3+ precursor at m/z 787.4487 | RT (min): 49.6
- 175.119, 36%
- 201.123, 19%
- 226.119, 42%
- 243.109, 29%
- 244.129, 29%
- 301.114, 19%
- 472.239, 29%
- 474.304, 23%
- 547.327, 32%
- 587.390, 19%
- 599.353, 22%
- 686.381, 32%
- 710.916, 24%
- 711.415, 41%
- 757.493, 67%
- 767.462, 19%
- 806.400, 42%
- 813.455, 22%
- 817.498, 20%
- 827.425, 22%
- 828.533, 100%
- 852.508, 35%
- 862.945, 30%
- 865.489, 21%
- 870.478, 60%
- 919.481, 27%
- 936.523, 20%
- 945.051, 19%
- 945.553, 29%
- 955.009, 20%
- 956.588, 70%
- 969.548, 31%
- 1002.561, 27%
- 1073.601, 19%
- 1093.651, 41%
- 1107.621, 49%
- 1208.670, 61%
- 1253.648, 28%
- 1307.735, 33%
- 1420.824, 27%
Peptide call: LDKDNAAVLLVDHQAGLLSLVR
Reliability: 99%
Runners-up: none
Chemical formula: C104H178N30O32
Calculated monoisotopic mass: 2359.3223 Da
Precursor mass error: +0.8 ppm
Matched intensity: 63%
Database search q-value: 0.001
Fragment annotation: 828.53 = y8; 956.59 = y9; 757.49 = y7; 1208.67 = y11; 711.42 = y20+++; 1093.65 = y10; 175.12 = y1; 852.51 = y16++; 1307.74 = y12; 547.33 = y10++; 472.24 = b4; 945.55 = y18++ 13C; 244.13 = int(DK); 1002.56 = y19++; 1420.82 = y13; 710.92 = y13++; 474.30 = y4; 827.43 = b8; 936.52 = y18-NH3++; 945.05 = y18++; 301.11 = int(DNA); 587.39 = y5; 767.46 = y14++; 201.12 = a2

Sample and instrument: Protein cleavage by trypsin. Instrument: Q Exactive.